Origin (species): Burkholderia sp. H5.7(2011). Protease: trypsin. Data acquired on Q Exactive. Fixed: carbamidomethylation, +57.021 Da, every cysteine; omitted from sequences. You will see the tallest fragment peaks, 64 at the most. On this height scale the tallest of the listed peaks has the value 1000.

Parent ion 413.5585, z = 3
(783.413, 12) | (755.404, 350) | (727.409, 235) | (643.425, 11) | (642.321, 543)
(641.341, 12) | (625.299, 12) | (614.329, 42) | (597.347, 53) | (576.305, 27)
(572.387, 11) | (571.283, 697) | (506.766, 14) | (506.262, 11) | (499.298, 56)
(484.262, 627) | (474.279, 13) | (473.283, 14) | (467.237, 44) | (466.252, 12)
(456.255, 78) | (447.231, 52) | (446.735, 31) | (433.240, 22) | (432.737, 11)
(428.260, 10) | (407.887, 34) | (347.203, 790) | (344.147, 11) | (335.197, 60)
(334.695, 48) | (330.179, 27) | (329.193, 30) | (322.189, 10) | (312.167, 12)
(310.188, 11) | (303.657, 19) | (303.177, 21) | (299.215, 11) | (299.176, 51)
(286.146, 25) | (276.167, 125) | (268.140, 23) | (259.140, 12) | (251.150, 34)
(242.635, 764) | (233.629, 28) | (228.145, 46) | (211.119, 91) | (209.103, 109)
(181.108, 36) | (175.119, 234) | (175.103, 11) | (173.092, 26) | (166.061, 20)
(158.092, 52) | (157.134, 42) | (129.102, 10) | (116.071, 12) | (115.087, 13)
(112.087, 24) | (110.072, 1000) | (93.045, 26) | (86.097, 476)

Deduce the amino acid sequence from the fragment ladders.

With a charge of 3+, the precursor at m/z 413.5585 amounts to 1237.654 Da as a neutral molecule.

From the C-terminus, the y series, with water plus one proton (19.018) as its origin:
y1 175.119: +156.101 = R
y2 276.167: +101.048 = T
y3 347.203: +71.036 = A
y4 484.262: +137.059 = H
y5 597.347: +113.085 = L/I
y(n) 783.413: +186.066 = maybe W, or A + D, or E + G; order not shown
Final y -> MH+: 455.25 = an open gap

b ions: N-terminus first, starting mass one proton (1.007):
b2 228.145: +227.138 = maybe A + R, or L/I + N, or Q + V; order not shown
b4 456.255: +228.110 = maybe D + L/I, or E + V, or M + P; order not shown
b5 571.283: +115.028 = D
b6 642.321: +71.038 = A
b7 755.404: +113.083 = L/I

These steps get as far as (227.138 Da)(228.110 Da)DALHATR, leaving the gaps open. Any L could be I.

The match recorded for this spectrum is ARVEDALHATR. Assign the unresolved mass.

227.138 = AR (calculated 227.138)
228.110 = VE (calculated 228.111)
Whole peptide: calculated 1237.653 Da, measured 1237.654.

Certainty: 99%
Labelled peaks: Imm-L/I (86.097), Imm-H (110.072), Imm-R-17 (112.087), y(1)-17 (158.092), internal AT (173.092), y(1) (175.119), internal HA-28 (181.108), internal HA (209.103), b(2)-17 (211.119), b(2) (228.145), y(4)-18^2+ (233.629), y(4)^2+ (242.635), internal LH (251.150), y(2)-17 (259.140), y(2) (276.167), b(5)^2+ (286.146), y(5)^2+ (299.176), b(3)-17 (310.188), internal ALH (322.189), y(3)-18 (329.193), y(3)-17 (330.179), y(6)^2+ (334.695), internal VED (344.147), y(3) (347.203), a(4) (428.260), b(8)^2+ (446.735), b(4) (456.255), y(4)-18 (466.252), y(4)-17 (467.237), y(4) (484.262), y(9)^2+ (506.262), y(9)^2+ isotope (506.766), b(5) (571.283), y(5) (597.347), a(6) (614.329), b(6)-17 (625.299), b(6) (642.321), a(7) (727.409), b(7) (755.404), y(7) (783.413)